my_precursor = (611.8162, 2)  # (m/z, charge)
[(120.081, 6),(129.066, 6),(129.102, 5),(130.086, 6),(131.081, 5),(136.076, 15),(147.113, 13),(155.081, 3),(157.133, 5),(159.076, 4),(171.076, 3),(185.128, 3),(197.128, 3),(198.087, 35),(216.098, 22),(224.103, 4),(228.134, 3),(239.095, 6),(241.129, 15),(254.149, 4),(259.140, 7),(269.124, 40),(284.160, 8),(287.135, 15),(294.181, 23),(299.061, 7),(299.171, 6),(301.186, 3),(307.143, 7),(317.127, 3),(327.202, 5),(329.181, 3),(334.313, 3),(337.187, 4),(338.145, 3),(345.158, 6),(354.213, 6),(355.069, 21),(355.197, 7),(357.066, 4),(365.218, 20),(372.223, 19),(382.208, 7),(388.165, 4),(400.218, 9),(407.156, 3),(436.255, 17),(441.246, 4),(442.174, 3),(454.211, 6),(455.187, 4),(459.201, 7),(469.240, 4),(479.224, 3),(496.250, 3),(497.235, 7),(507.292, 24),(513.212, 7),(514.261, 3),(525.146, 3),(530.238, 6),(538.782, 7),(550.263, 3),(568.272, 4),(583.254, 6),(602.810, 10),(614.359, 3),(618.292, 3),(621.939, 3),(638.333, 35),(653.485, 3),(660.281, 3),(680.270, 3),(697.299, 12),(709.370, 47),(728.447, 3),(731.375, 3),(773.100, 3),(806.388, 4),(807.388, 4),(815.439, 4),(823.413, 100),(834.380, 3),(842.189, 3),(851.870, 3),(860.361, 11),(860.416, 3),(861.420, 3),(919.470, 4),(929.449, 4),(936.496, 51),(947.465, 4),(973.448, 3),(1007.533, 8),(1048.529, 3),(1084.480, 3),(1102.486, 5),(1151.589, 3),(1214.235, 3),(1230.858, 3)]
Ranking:
1. AGSALNAMAAAFK	confident
Modifications: none | Monoisotopic mass: 1221.6176 Da | Precursor mass error: +0.2 ppm | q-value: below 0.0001 | Protein's organism: Chlamydomonas reinhardtii | Order not fixed by the main ion series: none
Labelled peaks:
F immonium: 120.08
b2: 129.07
y1-H2O: 129.10
y1-NH3: 130.09
internal SA-CO: 131.08
y1: 147.11
internal AL-CO: 157.13
internal SA: 159.08
internal AL: 185.13
b3-H2O: 198.09
b3: 216.10
internal LN: 228.13
a4: 259.14
b4-H2O: 269.12
b4: 287.14
y2: 294.18
internal ALN: 299.17
internal NAM: 317.13
internal GSAL: 329.18
internal AMAA: 345.16
y3: 365.22
a5: 372.22
b5-H2O: 382.21
internal NAMA: 388.17
b5: 400.22
y4: 436.26
b6-H2O: 496.25
b6-NH3: 497.24
y5: 507.29
b6: 514.26
y11-H2O(2+): 538.78
b7-NH3: 568.27
prec-H2O(2+): 602.81
y6: 638.33
y7: 709.37
y8-NH3: 806.39
y8-NH3 iso1: 807.39
y8: 823.41
y9-NH3: 919.47
b11: 929.45
y9: 936.50
y10: 1007.53
y12: 1151.59

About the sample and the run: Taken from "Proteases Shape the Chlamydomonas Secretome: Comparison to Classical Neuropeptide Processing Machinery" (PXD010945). The sample was sourced from Chlamydomonas reinhardtii. Sample conditions: material: soluble secretome of mating gametes; extract: SDS-PAGE gel slice, tryptic digest. The protease here was trypsin. Source instrument: Orbitrap Fusion.